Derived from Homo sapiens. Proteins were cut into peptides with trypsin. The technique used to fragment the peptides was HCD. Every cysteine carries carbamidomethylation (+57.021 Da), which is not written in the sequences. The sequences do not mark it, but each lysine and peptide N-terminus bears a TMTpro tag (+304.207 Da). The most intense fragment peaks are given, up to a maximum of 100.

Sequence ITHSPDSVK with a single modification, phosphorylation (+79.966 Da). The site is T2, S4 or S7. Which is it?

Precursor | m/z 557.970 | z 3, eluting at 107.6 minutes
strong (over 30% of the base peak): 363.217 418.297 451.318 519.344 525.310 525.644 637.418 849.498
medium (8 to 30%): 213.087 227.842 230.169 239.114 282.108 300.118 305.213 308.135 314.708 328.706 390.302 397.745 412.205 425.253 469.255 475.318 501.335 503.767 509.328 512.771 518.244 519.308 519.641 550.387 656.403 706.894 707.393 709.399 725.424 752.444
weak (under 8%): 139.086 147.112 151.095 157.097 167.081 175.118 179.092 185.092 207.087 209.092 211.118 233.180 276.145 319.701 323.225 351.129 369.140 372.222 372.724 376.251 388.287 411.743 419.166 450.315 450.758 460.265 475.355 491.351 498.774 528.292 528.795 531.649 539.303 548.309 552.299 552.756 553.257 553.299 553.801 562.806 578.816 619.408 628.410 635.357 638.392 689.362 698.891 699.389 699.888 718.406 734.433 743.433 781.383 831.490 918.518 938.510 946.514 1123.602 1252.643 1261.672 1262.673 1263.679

Answer: S4 (ITHS[Phospho]PDSVK). It is S4, and not T2, that fits b3 2+ at 328.706, b2 at 519.344 and b3 at 656.403. Looking at y3 at 637.418, y4 at 752.444 and y5 at 849.498, the match is with S4, not with S7.

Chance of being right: 0.99
Identified fragments: [(525.644, "precursor-H3PO4 3+ isotope"), (451.318, "y1"), (519.344, "b2"), (525.310, "precursor-H3PO4 3+"), (418.297, "b1"), (637.418, "y3"), (363.217, "b4-H3PO4 2+"), (849.498, "y5"), (725.424, "b4-H3PO4"), (469.255, "b6-H3PO4 2+"), (550.387, "y2"), (305.213, "cleaved tag"), (752.444, "y4"), (282.108, "int PDS-H2O"), (390.302, "a1"), (501.335, "b2-H2O"), (412.205, "b4 2+"), (239.114, "int TH"), (213.087, "int PD"), (328.706, "b3 2+"), (656.403, "b3"), (425.253, "y5 2+"), (518.244, "b6 2+"), (300.118, "int PDS"), (512.771, "b7-H3PO4 2+"), (628.410, "a3"), (185.092, "int PD-CO"), (918.518, "y6-H3PO4"), (528.292, "y7-H3PO4 2+"), (552.756, "b7-H2O 2+"), (578.816, "y8-H3PO4 2+"), (619.408, "y3-H2O"), (411.743, "b5-H3PO4 2+"), (831.490, "y5-H2O"), (638.392, "b3-H2O"), (491.351, "a2"), (319.701, "b3-H2O 2+"), (552.299, "precursor-NH3 3+"), (211.118, "int TH-CO"), (734.433, "y4-H2O"), (1123.602, "b8-H3PO4")]